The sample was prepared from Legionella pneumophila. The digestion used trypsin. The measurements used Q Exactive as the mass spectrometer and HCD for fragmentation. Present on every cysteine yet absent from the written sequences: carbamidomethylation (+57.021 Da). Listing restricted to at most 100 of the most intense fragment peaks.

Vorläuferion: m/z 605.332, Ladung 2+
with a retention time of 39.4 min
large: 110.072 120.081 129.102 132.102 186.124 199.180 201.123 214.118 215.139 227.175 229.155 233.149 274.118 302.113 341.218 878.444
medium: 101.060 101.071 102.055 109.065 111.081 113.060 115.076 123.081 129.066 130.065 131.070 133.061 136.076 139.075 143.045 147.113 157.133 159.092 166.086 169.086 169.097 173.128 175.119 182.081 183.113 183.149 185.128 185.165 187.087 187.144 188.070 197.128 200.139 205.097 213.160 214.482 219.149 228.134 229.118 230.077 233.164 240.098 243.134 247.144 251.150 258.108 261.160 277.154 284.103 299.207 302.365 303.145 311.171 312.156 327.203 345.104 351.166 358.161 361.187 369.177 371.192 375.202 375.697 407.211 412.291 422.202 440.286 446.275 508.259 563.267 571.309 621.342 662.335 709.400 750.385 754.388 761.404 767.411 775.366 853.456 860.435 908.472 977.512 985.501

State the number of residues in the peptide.
The peptide has 10 residues.

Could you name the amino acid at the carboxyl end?
L/I, that is, leucine or isoleucine.

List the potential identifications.
- KFMTLEQVTL (0.99)

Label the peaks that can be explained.
101.071  imm(Q)
102.055  imm(E)
120.081  imm(F)
132.102  y1
215.139  y2-H2O
233.149  y2
311.171  b5^2
371.192  internal-LEQ
375.697  b6^2
407.211  b3
508.259  b4
571.309  y5-H2O
621.342  b5
750.385  b6
860.435  b7-H2O
878.444  b7
977.512  b8

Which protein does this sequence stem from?
Periplasmic chaperone PpiD (JBJ86_07665, A0AAN5PJ34), residues 217 to 226.

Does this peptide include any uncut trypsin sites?
1, after K1.